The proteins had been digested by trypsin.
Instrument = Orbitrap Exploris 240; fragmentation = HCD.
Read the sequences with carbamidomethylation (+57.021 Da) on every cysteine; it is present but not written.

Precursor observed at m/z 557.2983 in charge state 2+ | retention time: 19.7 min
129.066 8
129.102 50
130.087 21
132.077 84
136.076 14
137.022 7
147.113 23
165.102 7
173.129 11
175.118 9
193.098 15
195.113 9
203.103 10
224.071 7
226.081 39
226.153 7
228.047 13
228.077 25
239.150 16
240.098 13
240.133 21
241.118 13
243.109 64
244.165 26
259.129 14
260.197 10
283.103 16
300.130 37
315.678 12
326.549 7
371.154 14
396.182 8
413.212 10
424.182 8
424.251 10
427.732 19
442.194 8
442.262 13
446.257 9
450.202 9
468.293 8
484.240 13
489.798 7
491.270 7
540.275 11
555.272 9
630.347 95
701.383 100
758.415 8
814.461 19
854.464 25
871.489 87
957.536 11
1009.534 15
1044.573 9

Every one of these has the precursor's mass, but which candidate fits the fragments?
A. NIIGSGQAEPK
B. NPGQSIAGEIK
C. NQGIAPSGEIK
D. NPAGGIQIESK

The answer is C. Matched b and y ion counts: 2 for A, 3 for B, 11 for C and 1 for D.

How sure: near certain
Identified fragments: 147.113 (y1+); 260.197 (y2+); 446.257 (y4+); 630.347 (y6+); 315.678 (y6++); 701.383 (y7+); 814.461 (y8+); 871.489 (y9+); 243.109 (b2+); 300.130 (b3+); 413.212 (b4+); 129.102 (y1-H2O+); 130.087 (y1-NH3+); 854.464 (y9-NH3+); 427.732 (y9-NH3++); 491.270 (y10-H2O++); 226.081 (b2-NH3+); 283.103 (b3-NH3+); 371.154 (int PSGE); 484.240 (int PSGEI)